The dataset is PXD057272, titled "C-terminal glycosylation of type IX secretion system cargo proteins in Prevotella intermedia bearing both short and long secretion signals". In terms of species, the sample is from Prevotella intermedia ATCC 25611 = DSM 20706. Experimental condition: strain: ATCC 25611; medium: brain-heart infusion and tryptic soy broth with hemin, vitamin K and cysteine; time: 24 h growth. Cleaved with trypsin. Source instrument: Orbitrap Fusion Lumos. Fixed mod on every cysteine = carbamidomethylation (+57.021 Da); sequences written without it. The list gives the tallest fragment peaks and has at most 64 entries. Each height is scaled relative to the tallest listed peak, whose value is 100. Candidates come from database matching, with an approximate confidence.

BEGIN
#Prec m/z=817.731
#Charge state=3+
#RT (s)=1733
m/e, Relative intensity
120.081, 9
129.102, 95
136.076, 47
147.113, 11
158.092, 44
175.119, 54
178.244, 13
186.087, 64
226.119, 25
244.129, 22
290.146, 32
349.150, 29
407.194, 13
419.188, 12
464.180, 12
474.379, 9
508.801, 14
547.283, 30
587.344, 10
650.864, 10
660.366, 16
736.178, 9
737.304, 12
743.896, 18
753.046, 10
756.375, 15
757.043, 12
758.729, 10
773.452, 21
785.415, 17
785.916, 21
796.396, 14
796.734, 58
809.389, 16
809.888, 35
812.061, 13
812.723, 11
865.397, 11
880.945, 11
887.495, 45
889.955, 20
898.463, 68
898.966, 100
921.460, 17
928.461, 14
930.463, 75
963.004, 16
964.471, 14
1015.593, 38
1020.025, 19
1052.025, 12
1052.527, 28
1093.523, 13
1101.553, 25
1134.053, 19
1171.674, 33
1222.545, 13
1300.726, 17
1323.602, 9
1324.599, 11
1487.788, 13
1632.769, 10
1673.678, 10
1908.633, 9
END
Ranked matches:
#1 NAYDKPEM[+15.9949]GEEGVKNLLKEDR (prob. 99%)
Modified residues: oxidation on M8 | Monoisotopic mass: 2450.1748 Da | Cleavages seen: 15 of 20 | Neutral mass: 2450.171 Da | Order taken from the database: N1-A2, P6-M8, G9-E10, G12-V13
Identified fragments:
immonium Y	136.076
a2	158.092
y1	175.119
b2	186.087
int(DK)	244.129
y2	290.146
b3	349.150
int(YDK)	407.194
y3	419.188
b4	464.180
y4	547.283
y11 2+	650.864
y5	660.366
y13 2+	743.896
y6	773.452
parent-CH4SO 3+	796.396
parent-NH3 3+	812.061
y7	887.495
y16-CH4SO 2+	898.463
y16-CH4SO 2+ M+1	898.966
y16-H2O 2+	921.460
y16 2+	930.463
y8	1015.593
y18-CH4SO 2+	1020.025
y18 2+	1052.025
y18 2+ M+1	1052.527
y10	1171.674
y11	1300.726